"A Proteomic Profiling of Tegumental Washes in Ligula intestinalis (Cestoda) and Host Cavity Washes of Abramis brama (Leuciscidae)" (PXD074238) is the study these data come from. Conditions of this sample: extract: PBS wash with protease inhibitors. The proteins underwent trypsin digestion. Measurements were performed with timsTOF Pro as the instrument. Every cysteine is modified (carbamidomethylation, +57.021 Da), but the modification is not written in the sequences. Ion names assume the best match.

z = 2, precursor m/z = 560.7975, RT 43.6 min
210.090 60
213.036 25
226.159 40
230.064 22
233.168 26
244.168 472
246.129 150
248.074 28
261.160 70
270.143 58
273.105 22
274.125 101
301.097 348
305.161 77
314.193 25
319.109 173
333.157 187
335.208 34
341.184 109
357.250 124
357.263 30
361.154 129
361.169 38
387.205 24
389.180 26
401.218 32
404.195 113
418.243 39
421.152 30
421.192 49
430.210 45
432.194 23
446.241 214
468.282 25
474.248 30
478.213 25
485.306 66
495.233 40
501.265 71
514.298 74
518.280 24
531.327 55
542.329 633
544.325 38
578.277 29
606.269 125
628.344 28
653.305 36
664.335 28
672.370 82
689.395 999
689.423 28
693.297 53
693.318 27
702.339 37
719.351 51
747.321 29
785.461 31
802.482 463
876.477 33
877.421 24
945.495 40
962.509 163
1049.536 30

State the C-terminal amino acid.
Lysine, written K.

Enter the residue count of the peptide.
The peptide is 10 residues long.

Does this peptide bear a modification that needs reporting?
No modification to report.

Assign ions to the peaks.
y2: 244.17
y3: 357.25
y4: 485.31
y5: 542.33
y6: 689.40
y7: 802.48
y8: 962.51
y9: 1049.54
b3: 319.11
b4: 432.19
b8: 877.42
y4-NH3: 468.28
y6-NH3: 672.37
y7-NH3: 785.46
y8-NH3: 945.50
b3-H2O: 301.10
b7-NH3: 747.32
a4: 404.20
internal LF: 261.16
internal FGQ: 333.16
internal SCL: 361.15
internal CLF: 421.19
internal LFGQ: 446.24
internal CLFG: 478.21

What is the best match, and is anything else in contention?
  ASCLFGQIPK - very high, 99%

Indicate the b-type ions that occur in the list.
b3, b4 and b8.

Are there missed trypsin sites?
None.

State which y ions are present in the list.
y2, y3, y4, y5, y6, y7, y8 and y9.

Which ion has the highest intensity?
Ion y6 is the peak at m/z 689.395: the last 6 residues (FGQIPK), charge 1+.